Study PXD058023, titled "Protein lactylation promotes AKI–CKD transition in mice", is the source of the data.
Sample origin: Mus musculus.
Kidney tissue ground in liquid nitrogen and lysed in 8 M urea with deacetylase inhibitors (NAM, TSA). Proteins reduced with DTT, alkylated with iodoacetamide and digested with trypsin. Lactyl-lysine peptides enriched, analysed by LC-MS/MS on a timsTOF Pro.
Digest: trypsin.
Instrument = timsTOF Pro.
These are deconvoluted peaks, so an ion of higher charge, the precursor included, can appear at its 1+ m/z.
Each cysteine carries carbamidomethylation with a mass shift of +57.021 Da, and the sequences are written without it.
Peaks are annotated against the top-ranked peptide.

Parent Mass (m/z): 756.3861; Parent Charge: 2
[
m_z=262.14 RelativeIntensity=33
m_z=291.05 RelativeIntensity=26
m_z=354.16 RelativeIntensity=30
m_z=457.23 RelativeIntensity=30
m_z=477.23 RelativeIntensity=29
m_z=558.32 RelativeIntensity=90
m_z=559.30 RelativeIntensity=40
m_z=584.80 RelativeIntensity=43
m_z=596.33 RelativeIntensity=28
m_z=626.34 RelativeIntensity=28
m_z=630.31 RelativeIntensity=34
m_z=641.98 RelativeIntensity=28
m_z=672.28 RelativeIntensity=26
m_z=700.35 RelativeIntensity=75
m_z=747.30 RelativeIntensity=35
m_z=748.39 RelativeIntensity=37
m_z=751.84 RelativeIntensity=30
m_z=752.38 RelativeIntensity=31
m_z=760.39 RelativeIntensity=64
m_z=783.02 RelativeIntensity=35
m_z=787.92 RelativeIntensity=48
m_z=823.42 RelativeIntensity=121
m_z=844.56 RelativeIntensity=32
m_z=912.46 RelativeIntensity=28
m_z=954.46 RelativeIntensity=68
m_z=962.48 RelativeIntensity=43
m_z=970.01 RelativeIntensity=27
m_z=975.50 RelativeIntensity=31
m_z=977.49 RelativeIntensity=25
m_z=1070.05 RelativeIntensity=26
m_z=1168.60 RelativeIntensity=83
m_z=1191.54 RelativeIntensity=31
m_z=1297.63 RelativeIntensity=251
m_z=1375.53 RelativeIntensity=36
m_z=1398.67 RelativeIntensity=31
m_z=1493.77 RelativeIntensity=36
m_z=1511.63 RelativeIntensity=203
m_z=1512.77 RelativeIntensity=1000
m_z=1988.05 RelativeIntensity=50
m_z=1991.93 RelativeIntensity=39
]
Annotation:
262.14	y2+ +DK
752.38	y6+
823.42	y7+ +A
954.46	y8+ +M
1168.60	y9+ +K(hib)
584.80	y9++
1297.63	y10+ +E
1398.67	y11+ +T
558.32	b4+
760.39	b6+ +MA
Best match: ITEK(hib)MATFEIDK, 0.90
Modified residues: hydroxyisobutyrylation on K4
Molecular formula: C67H110N14O23S
Bonds covered: 7 of 11
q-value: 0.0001
From protein: Insulin-degrading enzyme (Ide, Q9JHR7)
Protein positions: 645-656
Observed mass: 1510.758 Da
Residues the ladder does not order: T7-I10, D11-K12